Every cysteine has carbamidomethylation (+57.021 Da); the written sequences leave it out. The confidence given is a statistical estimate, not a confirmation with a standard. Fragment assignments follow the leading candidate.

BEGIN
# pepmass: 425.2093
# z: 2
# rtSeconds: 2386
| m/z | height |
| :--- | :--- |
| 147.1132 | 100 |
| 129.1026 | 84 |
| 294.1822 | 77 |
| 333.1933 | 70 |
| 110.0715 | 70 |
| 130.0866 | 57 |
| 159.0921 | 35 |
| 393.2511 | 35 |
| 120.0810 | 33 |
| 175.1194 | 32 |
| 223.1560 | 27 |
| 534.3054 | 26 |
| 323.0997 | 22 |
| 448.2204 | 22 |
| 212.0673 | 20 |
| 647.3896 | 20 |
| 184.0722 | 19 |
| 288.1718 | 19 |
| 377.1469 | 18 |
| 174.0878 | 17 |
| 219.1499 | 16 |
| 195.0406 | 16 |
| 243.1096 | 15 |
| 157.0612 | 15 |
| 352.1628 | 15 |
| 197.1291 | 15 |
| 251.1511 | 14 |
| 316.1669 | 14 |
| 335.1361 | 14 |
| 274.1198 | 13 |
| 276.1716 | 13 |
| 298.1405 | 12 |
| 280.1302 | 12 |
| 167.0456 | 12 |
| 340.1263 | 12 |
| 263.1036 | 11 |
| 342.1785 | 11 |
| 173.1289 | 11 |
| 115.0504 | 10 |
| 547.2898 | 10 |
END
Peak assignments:
- y(1) +K, 147.1132
- y(2) +W, 333.1933
- y(3) +D, 448.2204
- y(4) +V, 547.2898
- y(1)-H2O, 129.1026
- y(1)-NH3, 130.0866
- y(2)-NH3, 316.1669
- b(2)-H2O, 184.0722
- a(2), 174.0878
- Imm-W, 159.0921
Candidate: NSTVDWK [0.98]
Modified residues: none | Elemental formula: C37H56N10O13 | Theoretical neutral mass: 848.4028 Da | Mass error: +1.4 ppm | Matched intensity: 40% | Backbone bonds with an ion: 4 of 6 | Organism: Fusobacterium nucleatum | Observed mass: 848.404 Da

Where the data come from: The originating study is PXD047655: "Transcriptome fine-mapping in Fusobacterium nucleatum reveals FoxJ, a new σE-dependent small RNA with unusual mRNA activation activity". Biological source: Fusobacterium nucleatum subsp. nucleatum ATCC 23726. Recorded for this sample: strain: ATCC 23726; material: cells; genome: NZ_CP028109.1. Proteolytic enzyme: trypsin. Spectra were recorded on Orbitrap Fusion using HCD fragmentation.